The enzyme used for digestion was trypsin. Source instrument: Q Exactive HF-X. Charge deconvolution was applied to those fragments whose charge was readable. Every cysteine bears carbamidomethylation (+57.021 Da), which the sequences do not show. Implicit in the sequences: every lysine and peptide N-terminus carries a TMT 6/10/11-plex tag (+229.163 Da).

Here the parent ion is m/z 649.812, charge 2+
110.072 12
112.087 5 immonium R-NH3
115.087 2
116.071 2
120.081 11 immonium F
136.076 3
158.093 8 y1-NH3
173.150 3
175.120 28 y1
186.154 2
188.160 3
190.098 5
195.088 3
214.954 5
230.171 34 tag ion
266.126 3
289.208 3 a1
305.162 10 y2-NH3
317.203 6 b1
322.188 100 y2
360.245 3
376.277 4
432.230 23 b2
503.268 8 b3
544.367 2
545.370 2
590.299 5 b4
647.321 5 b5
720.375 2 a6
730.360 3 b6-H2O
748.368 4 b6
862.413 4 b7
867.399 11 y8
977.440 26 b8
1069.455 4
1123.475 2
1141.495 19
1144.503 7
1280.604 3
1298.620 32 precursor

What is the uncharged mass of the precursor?
1297.609 Da = 2 × (m/z − 1.00728).

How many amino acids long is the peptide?
The peptide has 10 residues.

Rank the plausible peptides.
1. SDASGTNDFR | confident, 99%

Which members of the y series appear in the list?
y1, y2 and y8.